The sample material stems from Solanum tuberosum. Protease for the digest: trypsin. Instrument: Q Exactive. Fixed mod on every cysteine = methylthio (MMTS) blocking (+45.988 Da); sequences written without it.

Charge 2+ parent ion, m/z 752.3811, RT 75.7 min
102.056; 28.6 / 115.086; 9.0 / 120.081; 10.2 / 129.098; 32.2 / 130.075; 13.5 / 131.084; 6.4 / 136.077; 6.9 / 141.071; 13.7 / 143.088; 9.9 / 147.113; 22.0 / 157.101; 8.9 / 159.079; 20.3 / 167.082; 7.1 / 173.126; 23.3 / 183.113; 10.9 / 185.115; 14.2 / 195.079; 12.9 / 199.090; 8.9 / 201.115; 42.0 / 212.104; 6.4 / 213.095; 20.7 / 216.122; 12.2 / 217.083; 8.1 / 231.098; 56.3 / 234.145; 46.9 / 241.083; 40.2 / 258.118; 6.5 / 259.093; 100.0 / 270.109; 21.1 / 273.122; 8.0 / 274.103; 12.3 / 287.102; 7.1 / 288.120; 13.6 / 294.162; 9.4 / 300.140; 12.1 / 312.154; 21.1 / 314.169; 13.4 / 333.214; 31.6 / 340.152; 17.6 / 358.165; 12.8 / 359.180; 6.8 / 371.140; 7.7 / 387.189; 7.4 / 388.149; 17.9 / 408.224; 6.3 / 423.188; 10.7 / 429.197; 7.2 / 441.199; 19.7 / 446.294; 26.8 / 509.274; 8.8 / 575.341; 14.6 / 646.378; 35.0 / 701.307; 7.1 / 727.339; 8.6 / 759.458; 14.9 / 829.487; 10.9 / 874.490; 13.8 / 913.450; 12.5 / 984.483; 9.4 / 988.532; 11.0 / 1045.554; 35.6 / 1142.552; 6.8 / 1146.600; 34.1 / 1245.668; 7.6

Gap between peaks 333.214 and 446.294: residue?
The gap equals 113.080 and corresponds to leucine or isoleucine (L/I), which has a residue mass of 113.084.

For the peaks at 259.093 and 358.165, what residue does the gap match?
Gap: 99.072 | Match: valine (V) | Residue mass: 99.068

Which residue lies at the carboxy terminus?
Lysine, K.

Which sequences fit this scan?
EEVTGNDIAEIVSK (99%)

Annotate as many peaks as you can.
a1	102.056
y1	147.113
a2	231.098
y2	234.145
b2-H2O	241.083
b2	259.093
int. TGN	273.122
int. IAE	314.169
y3	333.214
b3-H2O	340.152
b3	358.165
int. EVTG	387.189
int. TGND	388.149
int. DIAE	429.197
b4-H2O	441.199
y4	446.294
y5	575.341
y6	646.378
y7	759.458
y8	874.490
y9	988.532
y10	1045.554
y11	1146.600
y12	1245.668